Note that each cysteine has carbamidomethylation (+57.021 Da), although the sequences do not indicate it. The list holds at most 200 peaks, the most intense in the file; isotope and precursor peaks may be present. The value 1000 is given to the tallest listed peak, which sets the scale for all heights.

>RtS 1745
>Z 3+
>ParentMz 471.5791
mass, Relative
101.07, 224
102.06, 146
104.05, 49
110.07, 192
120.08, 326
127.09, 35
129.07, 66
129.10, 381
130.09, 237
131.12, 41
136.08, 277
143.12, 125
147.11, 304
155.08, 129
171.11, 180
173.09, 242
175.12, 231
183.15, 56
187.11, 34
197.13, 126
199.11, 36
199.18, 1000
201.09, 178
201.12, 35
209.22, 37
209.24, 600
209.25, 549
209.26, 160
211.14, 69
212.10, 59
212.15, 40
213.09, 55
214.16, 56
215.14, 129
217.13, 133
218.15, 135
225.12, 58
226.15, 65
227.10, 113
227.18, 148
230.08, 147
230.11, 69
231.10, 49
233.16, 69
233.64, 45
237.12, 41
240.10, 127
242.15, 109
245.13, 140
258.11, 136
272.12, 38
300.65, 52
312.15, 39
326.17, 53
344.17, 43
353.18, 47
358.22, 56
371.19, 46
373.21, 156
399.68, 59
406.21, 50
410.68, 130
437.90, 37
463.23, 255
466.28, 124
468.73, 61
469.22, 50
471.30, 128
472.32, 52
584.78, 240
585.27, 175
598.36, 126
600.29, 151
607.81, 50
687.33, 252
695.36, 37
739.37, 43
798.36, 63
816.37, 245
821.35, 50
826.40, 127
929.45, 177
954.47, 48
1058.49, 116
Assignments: 147.11 y1; 218.15 y2; 406.21 y4; 463.23 y5; 600.29 y6; 300.65 y6++; 687.33 y7; 344.17 y7++; 816.37 y8; 929.45 y9; 1058.49 y10; 227.18 b2; 129.10 y1-H2O; 130.09 y1-NH3; 201.12 y2-NH3; 798.36 y8-H2O; 399.68 y8-H2O++; 584.78 y11-H2O++; 585.27 y11-NH3++; 199.18 a2; 353.18 internal IQE-H2O; 371.19 internal IQE; 101.07 immonium Q; 102.06 immonium E; 104.05 immonium M; 110.07 immonium H
Call: LIQEIESHGGMAK
Conf.: 99%
Also possible: none in contention
Modifications: none | Elemental formula: C60H101N17O20S | Precursor error: +1.8 ppm | Intensity explained: 42% | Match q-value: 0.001 | Measured neutral mass: 1411.715 Da

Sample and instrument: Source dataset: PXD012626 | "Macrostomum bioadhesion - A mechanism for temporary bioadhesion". The origin of the sample is Macrostomum lignano. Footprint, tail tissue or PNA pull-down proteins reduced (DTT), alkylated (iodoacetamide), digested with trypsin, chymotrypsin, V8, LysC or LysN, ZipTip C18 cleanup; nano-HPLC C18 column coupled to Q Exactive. The sample: strain: DV1; material: tail tissue; extract: deglycosylated. The protein sample was treated with trypsin for digestion. MS2 spectra: HCD, acquired on Q Exactive.